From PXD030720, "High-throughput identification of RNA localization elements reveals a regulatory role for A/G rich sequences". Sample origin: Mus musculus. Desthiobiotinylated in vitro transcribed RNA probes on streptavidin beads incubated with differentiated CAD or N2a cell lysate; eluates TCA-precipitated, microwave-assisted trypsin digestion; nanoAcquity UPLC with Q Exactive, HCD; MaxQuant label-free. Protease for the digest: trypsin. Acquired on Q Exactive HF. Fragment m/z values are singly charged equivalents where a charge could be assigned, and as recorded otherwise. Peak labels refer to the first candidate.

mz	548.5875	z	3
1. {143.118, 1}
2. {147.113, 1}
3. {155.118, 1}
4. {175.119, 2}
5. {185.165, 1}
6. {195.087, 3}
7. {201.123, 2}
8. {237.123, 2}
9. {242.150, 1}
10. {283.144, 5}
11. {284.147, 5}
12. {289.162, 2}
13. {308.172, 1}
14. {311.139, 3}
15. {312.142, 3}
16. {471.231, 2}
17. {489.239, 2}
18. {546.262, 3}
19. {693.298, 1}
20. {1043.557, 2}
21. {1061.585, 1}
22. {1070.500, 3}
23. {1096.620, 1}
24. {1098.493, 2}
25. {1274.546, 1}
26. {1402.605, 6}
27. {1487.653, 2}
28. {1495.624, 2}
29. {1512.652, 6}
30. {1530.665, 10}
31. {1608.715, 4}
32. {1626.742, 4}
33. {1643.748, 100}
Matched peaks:
- 175.12: y_1
- 289.16: y_3
- 489.24: y_5
- 546.26: y_6
- 1274.55: y_12
- 1402.61: y_13
- 1530.67: y_14
- 242.15: b_2
- 1098.49: b_9
- 471.23: y_5-H2O
- 693.30: y_13-NH3^2
- 1512.65: y_14-H2O
- 1070.50: a_9
- 1643.75: prec
Candidate: IQQAFPVFEGAEGGR and a calcium ion in place of two protons (+37.947 Da), position not fixed by the fragments
How sure: good, 90%
Competing matches: none close